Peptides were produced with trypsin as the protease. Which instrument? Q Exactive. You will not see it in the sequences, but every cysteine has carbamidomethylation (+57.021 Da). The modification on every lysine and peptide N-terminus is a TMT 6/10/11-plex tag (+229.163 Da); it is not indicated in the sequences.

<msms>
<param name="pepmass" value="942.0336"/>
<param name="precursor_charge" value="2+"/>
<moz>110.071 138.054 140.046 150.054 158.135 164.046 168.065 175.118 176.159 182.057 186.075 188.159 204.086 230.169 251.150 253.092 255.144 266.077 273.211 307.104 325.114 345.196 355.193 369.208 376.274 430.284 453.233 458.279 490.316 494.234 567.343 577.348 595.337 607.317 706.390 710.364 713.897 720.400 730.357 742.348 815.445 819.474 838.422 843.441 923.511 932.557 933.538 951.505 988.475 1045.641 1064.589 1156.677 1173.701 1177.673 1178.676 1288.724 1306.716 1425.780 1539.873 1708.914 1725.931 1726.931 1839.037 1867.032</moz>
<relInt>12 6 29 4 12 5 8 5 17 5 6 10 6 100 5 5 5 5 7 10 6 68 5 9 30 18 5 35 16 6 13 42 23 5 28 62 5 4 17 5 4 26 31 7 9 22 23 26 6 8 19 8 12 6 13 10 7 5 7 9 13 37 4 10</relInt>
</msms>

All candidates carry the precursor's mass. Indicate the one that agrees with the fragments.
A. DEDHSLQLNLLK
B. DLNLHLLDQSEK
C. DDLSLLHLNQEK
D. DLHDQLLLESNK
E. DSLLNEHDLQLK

D

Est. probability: 99%
Explained peaks:
- immonium H, 110.071
- whole tag, 230.169
- internal LH, 251.150
- internal HD, 253.092
- b1, 345.196
- y1, 376.274
- a2, 430.284
- b2, 458.279
- y2, 490.316
- internal LHDQ, 494.234
- a3, 567.343
- y3, 577.348
- b3, 595.337
- y4, 706.390
- b4, 710.364
- y5, 819.474
- b5, 838.422
- a6, 923.511
- y6, 932.557
- b6, 951.505
- y7, 1045.641
- b7, 1064.589
- y8-NH3, 1156.677
- y8, 1173.701
- b8, 1177.673
- y9, 1288.724
- b9, 1306.716
- y10, 1425.780